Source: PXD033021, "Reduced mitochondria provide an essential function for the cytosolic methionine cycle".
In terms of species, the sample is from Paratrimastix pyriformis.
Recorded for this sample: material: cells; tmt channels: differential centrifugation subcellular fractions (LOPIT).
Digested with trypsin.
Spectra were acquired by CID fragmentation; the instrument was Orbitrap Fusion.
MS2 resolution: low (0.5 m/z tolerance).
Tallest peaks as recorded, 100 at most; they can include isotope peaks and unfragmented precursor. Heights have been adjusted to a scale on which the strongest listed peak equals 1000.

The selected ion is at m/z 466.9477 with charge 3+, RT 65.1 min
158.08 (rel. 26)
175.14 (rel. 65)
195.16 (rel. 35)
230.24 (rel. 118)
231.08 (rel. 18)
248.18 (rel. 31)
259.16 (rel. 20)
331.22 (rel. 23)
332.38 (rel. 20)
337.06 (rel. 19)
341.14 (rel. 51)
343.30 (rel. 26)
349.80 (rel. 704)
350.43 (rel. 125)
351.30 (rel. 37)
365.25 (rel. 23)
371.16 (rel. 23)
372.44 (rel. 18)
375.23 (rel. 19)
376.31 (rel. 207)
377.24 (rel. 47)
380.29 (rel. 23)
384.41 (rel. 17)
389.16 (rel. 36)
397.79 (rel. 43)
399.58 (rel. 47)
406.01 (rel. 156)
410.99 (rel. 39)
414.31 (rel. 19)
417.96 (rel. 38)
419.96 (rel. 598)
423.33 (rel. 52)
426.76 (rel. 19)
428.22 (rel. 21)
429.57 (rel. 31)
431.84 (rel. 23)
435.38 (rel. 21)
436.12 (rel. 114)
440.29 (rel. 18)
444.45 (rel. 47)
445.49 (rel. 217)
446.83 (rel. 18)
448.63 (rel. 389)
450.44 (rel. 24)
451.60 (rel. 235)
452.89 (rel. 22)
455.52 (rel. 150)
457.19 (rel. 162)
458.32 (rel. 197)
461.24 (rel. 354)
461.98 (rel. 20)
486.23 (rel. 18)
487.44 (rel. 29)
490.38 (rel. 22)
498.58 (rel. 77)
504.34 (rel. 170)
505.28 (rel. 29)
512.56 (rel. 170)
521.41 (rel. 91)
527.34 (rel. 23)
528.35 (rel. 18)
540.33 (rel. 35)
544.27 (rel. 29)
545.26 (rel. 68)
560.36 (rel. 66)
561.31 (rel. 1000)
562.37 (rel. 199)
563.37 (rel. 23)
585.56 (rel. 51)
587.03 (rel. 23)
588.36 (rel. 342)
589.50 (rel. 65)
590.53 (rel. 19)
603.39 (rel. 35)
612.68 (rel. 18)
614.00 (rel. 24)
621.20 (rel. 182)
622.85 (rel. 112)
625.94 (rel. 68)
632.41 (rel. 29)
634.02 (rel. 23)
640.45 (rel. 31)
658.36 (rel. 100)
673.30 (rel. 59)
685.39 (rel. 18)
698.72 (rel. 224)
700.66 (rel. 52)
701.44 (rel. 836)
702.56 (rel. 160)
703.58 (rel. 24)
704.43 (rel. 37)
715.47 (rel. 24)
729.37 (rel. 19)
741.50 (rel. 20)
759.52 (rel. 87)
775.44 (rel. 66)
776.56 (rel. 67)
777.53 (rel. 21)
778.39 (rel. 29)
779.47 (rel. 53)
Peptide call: [TMT6plex]-LNMIHGQK[TMT6plex]
Match confidence: almost certain
Not ruled out: none in contention
PTMs: a TMT 6/10/11-plex tag on the N-terminus and a TMT 6/10/11-plex tag on K8
Precursor mass error: -0.4 ppm
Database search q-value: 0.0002
Organism: Paratrimastix pyriformis
Precursor neutral mass: 1397.821 Da
Residues whose order the peaks leave open: none
Fragment ions: 376.31 (y1) | 504.34 (y2) | 561.31 (y3) | 349.80 (y4++) | 343.30 (b1) | 457.19 (b2) | 588.36 (b3) | 701.44 (b4) | 419.96 (b5++) | 448.63 (b6++) | 512.56 (b7++) | 560.36 (a3) | 461.24 (precursor-H2O+++) | 377.24 (y1 isotope) | 505.28 (y2 isotope) | 562.37 (y3 isotope) | 589.50 (b3 isotope) | 702.56 (b4 isotope)